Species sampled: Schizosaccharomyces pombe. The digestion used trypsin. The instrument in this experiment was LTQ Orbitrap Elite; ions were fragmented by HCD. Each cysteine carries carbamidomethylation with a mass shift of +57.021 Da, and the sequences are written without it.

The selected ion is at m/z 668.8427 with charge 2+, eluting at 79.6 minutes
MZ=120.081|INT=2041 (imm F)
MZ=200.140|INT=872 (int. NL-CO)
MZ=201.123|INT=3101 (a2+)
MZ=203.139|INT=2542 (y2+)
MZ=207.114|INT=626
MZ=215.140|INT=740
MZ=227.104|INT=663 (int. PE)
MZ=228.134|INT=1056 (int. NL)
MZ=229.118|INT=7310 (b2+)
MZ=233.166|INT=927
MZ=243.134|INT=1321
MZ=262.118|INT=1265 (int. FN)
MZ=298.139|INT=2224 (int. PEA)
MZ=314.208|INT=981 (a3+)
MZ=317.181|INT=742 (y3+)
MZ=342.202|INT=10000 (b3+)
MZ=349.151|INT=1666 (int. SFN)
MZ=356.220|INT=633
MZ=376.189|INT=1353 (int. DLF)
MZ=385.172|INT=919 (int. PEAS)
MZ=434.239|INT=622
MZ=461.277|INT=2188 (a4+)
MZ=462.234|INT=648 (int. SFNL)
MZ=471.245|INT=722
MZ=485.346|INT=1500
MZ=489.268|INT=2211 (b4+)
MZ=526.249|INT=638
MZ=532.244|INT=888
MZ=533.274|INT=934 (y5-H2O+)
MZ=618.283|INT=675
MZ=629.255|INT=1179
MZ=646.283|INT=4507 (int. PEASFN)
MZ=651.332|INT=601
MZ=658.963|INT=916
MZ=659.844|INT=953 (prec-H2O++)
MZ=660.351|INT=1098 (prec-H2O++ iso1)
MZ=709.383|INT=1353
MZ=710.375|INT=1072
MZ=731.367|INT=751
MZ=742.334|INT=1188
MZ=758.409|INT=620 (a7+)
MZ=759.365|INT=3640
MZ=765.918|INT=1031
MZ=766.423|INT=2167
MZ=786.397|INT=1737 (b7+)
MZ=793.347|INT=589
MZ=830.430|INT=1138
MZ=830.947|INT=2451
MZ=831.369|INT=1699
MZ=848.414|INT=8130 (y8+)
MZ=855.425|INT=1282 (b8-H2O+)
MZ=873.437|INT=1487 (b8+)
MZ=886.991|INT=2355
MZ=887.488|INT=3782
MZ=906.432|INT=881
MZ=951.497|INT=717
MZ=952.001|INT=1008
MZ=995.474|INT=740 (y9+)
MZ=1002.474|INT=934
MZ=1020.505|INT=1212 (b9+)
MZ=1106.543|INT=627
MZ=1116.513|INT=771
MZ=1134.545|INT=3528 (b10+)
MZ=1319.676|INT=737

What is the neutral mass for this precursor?
Result 1335.671 Da; calc: (m/z − 1.00728) × 2.

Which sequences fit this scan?
LDLFPEASFNLA - 0.99

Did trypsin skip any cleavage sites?
The peptide contains none.